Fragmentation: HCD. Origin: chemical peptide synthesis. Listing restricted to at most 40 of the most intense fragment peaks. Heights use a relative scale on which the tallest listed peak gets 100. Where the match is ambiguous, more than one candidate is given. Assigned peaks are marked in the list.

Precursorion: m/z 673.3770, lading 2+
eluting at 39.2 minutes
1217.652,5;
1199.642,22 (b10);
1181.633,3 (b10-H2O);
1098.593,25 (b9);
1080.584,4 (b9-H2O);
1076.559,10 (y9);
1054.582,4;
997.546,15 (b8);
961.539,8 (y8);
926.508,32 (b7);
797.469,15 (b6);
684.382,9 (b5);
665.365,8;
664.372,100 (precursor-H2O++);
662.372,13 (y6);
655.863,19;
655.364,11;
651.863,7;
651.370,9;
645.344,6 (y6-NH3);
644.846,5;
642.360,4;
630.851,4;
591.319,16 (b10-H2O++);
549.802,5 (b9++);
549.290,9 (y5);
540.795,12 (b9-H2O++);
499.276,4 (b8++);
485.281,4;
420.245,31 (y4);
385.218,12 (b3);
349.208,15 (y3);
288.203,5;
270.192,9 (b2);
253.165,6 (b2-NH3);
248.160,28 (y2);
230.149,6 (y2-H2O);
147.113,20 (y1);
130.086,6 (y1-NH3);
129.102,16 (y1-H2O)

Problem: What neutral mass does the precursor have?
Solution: 1344.739 Da [(m/z − 1.00728) × 2].

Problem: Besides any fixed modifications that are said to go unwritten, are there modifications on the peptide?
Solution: No modification to report.

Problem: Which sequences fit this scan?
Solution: LRDWILEATTK (0.99)

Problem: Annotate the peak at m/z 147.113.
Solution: That's y1 at m/z 147.113, in other words the last residue (K), charge 1+.

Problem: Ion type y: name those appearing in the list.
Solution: y1, y2, y3, y4, y5, y6, y8 and y9.

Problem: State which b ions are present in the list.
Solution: b2, b3, b5, b6, b7, b8, b9 and b10.